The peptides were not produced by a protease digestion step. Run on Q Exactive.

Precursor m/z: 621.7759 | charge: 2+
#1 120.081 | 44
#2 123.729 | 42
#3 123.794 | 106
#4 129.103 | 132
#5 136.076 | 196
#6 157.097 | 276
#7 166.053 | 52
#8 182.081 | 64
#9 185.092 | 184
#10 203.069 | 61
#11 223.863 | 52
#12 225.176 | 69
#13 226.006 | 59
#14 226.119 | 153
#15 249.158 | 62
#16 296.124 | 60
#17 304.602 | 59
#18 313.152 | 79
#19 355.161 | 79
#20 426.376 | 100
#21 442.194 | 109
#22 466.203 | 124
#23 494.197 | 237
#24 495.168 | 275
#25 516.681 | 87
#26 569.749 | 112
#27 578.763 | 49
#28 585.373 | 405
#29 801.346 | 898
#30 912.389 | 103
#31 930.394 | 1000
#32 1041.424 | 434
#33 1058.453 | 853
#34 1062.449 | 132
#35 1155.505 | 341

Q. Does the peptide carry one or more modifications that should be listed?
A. No modifications to list.

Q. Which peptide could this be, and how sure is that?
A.
#1 SPQEGERYNY 99%

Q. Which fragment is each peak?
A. {"136.076": "imm(Y)", "157.097": "a2", "182.081": "y1", "185.092": "b2", "226.119": "int. PQ", "296.124": "y2", "313.152": "b3", "355.161": "int. PQE", "442.194": "b4", "569.749": "y9-NH3^2", "801.346": "y6", "912.389": "y7-H2O", "930.394": "y7", "1041.424": "y8-NH3", "1058.453": "y8", "1155.505": "y9"}

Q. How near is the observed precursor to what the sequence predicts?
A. Using the theoretical m/z of 621.7729, one obtains an error of +4.8 ppm.

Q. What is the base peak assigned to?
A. At m/z 930.394 the ion is y7, which denotes the last 7 residues (EGERYNY), charge 1+.

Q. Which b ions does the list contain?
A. b2, b3 and b4.